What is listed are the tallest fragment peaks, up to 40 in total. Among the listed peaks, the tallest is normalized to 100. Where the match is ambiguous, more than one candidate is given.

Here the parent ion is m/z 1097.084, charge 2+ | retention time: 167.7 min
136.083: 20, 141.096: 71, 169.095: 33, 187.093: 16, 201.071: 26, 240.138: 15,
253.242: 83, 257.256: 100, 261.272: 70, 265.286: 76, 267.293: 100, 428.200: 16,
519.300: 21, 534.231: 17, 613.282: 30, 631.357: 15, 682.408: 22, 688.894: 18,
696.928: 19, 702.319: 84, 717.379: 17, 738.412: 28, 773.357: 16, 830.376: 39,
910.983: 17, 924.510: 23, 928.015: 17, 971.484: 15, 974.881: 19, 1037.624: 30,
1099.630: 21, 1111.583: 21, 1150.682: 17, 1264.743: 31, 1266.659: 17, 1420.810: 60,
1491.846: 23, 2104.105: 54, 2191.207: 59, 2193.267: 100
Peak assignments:
y6 534.23
y8 +PA 702.32
y9 +A 773.36
y10 +G 830.38
b6 924.51
b8 +IL 1150.68
b11 +NVG 1420.81
b12 +A 1491.85
b19 2104.11
Candidate sequences:
1. (tmtpro)-SNFSLAILNVGAPAAGMNAA	90%
Molecular formula: C90[13C]7H158N24[15N]2O29S
Share of listed intensity explained: 22%
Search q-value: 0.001
Peptide ends: one end was not made by the enzyme

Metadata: The sample derives from Cricetulus griseus. Conditions of this sample: run type: fraction series; strain: CHO-K1 GS; material: cells; extract: tryptic peptides, high pH reversed-phase fraction; fraction: fraction 4. Protease: trypsin. Spectrometer: timsTOF Pro.